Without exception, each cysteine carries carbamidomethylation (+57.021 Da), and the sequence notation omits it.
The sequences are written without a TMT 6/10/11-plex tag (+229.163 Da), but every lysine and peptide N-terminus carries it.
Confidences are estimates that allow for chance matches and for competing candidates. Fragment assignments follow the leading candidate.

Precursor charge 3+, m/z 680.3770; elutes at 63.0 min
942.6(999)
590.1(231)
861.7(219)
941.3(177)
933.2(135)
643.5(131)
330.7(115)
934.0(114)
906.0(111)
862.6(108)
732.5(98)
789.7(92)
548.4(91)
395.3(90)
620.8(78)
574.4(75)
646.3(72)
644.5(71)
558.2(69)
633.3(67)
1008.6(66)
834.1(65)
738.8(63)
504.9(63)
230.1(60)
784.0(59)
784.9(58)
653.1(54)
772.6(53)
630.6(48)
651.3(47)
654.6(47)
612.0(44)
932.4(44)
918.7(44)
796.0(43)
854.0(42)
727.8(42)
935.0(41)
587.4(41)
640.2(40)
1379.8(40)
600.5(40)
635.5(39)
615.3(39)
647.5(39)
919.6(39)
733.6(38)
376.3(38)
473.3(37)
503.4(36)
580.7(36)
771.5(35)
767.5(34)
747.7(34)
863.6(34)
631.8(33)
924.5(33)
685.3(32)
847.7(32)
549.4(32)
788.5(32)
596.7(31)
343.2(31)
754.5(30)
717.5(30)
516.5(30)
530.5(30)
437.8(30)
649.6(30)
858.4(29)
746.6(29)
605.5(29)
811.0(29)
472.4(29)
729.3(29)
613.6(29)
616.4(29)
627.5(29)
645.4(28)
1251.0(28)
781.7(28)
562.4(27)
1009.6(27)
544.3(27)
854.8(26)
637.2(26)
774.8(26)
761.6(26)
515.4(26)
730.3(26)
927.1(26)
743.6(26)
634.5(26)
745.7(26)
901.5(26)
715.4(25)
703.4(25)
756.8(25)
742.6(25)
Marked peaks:
330.7  y4(2+)
395.3  y5(2+) +E
918.7  y6 +E
516.5  y7(2+) +L
590.1  y8(2+) +F
548.4  b4
732.5  b6 +LA
861.7  b7 +E
1008.6  b8 +F
1379.8  b11 +LEE
933.2  b14(2+) +GAK
643.5  b5-18 or y4-17
789.7  y5 or y12(2+)
549.4  b4 M+1
733.6  b6 M+1
862.6  b7 M+1
1009.6  b8 M+1
Proposed sequence: SGSSLAEFLEEGAKR
Assignment confidence: 0.99
Molecular formula: C83[13C]8H149N21[15N]2O29
Bond coverage: 8 of 14
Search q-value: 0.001
Protein: EF-hand domain-containing protein (PCAL00307_LOCUS4223, A0A7S4E4C7)
Organism: Pelagomonas calceolata
Measured neutral mass: 2038.109 Da

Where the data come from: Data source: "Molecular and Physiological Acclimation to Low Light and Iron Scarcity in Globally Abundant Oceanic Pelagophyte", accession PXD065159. Origin (species): Pelagomonas calceolata. Recorded for this sample: strain: CCMP1756; material: cells; medium: Aquil synthetic seawater; mixed conditions: iron replete, deplete and resupply at high and low light, day and night, plus pooled reference; fraction: 10. Protease used: trypsin. Instrument = LTQ Orbitrap Velos; fragmentation = CID. Low-resolution MS/MS; allow 0.5 m/z on fragment masses.